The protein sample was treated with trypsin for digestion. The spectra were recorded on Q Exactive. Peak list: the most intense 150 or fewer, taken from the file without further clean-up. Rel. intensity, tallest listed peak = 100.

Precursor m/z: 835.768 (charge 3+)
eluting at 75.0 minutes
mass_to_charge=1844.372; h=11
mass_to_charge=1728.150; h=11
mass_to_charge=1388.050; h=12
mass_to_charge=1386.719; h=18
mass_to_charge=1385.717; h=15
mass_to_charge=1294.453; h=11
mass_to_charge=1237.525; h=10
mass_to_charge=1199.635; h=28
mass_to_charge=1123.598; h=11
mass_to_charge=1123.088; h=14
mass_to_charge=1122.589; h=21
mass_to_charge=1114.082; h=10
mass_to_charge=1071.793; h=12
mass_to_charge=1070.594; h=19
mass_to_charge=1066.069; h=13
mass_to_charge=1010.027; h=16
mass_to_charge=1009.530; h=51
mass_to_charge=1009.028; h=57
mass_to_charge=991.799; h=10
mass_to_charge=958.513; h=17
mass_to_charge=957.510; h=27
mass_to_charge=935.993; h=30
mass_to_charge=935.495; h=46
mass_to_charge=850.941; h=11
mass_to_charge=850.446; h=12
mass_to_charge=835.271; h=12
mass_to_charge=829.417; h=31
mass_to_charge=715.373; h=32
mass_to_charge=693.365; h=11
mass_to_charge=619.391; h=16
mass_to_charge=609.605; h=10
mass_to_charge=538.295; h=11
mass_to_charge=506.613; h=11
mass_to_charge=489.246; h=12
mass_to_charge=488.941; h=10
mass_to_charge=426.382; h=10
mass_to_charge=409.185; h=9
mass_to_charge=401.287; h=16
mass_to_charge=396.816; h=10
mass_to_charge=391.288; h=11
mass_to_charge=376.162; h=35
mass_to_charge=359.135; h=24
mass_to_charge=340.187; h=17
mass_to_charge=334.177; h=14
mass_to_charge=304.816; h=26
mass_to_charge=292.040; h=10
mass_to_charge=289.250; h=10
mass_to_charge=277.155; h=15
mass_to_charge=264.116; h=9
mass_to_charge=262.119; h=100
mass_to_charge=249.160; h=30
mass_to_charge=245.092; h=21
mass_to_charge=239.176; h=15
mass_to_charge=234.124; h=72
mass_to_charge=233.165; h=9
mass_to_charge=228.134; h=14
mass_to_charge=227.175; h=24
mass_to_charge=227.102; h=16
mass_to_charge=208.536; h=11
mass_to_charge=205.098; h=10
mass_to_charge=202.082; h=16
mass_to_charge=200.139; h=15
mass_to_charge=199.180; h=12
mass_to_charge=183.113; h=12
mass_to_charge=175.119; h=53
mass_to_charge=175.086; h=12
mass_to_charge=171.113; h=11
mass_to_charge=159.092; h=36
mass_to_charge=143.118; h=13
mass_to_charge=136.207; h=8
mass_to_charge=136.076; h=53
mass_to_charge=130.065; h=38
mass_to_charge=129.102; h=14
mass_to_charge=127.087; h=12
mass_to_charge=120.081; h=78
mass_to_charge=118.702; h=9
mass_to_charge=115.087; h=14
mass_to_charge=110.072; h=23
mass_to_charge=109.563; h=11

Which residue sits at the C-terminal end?
Arginine, R.

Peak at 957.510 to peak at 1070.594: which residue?
Gap 113.084: leucine or isoleucine (L/I), residue mass 113.084.

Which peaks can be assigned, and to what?
m/z 175.119: y1 +R
m/z 715.373: y6
m/z 829.417: y7 +N
m/z 957.510: y8 +K
m/z 1070.594: y9 +I
m/z 1199.635: y10 +E
m/z 1385.717: y11 +W
m/z 693.365: y11^2
m/z 850.446: y14^2 +SNL
m/z 935.495: y16^2 +GL
m/z 1009.028: y17^2 +F
m/z 1122.589: y19^2 +NL
m/z 262.119: b2 +NF
m/z 376.162: b3 +N
m/z 489.246: b4 +L
m/z 1114.082: y19-NH3^2
m/z 245.092: b2-NH3
m/z 359.135: b3-NH3
m/z 234.124: a2
m/z 143.118: internal GL-CO
m/z 171.113: internal GL
m/z 200.139: internal NL-CO
m/z 202.082: internal SN
m/z 205.098: internal FG
m/z 228.134: internal NL
m/z 120.081: immonium F
m/z 159.092: immonium W
m/z 850.941: y14^2 13C
m/z 935.993: y16^2 13C
m/z 958.513: y8 13C
m/z 1009.530: y17^2 13C
m/z 1010.027: y17^2 13C2
m/z 1123.088: y19^2 13C
m/z 1123.598: y19^2 13C2
m/z 1386.719: y11 13C

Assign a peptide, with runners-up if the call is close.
{"NFNLFGLSNLWEIKNPLSNER": 0.99}